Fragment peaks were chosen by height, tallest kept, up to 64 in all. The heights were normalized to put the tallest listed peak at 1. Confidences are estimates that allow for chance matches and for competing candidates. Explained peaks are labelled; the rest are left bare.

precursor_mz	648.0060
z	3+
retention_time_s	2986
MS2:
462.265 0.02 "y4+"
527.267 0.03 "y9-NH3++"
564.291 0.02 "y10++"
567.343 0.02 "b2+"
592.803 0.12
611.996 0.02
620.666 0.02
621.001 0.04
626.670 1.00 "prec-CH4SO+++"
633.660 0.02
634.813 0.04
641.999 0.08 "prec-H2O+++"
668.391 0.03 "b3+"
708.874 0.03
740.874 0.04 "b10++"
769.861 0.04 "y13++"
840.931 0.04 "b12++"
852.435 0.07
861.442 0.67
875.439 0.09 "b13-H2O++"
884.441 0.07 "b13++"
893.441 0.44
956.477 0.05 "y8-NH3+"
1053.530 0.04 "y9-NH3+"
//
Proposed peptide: [TMTpro]-VYTM[Oxidation]GPPREELSSR (confidence 0.98)
Molecular formula: C77[13C]7H137N21[15N]2O27S
Theoretical neutral mass: 1940.9951 Da
Error: +0.6 ppm
Intensity explained: 52%
Bond coverage: 7 of 13
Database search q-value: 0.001

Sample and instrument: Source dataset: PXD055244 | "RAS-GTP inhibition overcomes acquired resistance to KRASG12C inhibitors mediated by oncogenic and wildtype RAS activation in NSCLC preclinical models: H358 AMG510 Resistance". The sample under study is from Homo sapiens. The study examines how non-small cell lung cancer cells acquire resistance to the KRAS G12C inhibitor AMG510 (sotorasib). Parental and AMG510-resistant H358 cells, each untreated or treated with AMG510 in triplicate, were multiplexed with TMT. They were profiled for protein expression, global phosphorylation (IMAC) and tyrosine phosphorylation. The enzyme used for digestion was trypsin. Which instrument? Q Exactive.